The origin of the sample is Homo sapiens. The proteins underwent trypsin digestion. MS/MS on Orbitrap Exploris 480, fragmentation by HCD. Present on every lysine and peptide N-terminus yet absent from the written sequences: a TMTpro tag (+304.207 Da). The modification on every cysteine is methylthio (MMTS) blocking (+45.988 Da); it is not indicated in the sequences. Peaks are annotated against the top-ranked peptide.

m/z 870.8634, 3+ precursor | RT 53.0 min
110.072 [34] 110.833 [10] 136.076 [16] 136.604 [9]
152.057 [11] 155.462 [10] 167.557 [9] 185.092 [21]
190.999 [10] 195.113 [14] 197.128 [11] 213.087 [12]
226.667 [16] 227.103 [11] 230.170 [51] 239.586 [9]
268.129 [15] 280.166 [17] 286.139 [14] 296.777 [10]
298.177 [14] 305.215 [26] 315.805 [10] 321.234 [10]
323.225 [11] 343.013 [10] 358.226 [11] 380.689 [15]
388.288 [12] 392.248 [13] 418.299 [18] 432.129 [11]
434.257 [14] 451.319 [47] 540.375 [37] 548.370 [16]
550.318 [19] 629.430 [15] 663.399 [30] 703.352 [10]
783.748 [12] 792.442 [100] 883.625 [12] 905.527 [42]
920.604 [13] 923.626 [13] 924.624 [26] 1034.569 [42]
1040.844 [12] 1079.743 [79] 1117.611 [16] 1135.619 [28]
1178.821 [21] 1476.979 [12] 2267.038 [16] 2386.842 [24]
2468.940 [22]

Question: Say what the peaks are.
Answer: 451.32 y(1) | 883.63 y(2) | 1079.74 y(4) | 540.38 y(4)++ | 1178.82 y(5) | 392.25 b(1) | 550.32 b(3) | 663.40 b(4) | 792.44 b(5) | 905.53 b(6) | 1034.57 b(7) | 1135.62 b(8) | 1117.61 b(8)-H2O | 185.09 internal PS | 197.13 internal VP | 268.13 internal TPS-H2O | 280.17 internal PSL-H2O | 286.14 internal TPS | 298.18 internal PSL | 629.43 internal PVK | 305.22 whole tag

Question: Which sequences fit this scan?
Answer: STGLELETPSLVPVKK, 99%

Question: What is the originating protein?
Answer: Serine/threonine-protein phosphatase 1 regulatory subunit 10 (PPP1R10, Q96QC0), residues 210 to 225.

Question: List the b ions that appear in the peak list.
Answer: b1, b3, b4, b5, b6, b7 and b8.

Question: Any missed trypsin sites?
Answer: Missed sites: 1, after K15.

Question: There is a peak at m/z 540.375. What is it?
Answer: For m/z 540.375, the assignment is y(4)++: the last 4 residues (PVKK), charge 2+.